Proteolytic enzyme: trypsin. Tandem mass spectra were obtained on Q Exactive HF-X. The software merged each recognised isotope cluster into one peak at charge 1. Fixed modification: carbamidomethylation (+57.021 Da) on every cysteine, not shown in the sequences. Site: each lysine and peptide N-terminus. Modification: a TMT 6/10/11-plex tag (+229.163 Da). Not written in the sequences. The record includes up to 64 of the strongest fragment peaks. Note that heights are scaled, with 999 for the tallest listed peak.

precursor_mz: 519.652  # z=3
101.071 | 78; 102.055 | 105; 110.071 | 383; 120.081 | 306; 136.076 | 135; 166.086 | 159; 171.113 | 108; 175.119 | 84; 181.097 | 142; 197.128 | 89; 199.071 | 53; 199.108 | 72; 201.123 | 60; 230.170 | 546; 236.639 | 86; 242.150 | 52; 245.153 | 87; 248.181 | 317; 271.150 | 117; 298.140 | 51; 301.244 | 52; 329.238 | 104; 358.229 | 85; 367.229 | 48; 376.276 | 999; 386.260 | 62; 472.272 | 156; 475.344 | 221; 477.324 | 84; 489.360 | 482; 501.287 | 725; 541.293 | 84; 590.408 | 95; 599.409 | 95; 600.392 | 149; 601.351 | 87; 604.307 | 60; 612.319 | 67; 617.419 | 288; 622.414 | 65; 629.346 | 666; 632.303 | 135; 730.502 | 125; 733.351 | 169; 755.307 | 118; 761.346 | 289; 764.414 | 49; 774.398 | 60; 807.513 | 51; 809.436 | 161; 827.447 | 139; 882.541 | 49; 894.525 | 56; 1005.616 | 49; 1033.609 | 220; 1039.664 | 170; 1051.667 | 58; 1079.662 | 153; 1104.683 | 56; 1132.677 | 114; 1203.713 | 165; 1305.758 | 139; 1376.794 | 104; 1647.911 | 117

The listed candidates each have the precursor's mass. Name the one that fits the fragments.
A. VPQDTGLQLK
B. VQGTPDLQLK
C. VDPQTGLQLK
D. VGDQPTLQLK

Select D (VGDQPTLQLK). Matches among the b and y ions: 6 for A, 6 for B, 6 for C and 9 for D.

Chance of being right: 99%
Peak assignments:
101.071 → immonium Q
230.170 → intact tag
301.244 → a1
329.238 → b1
376.276 → y1
386.260 → b2
489.360 → y2
501.287 → b3
599.409 → y3-H2O
600.392 → y3-NH3
601.351 → a4
612.319 → b4-NH3
617.419 → y3
629.346 → b4
730.502 → y4
809.436 → b6-H2O
827.447 → b6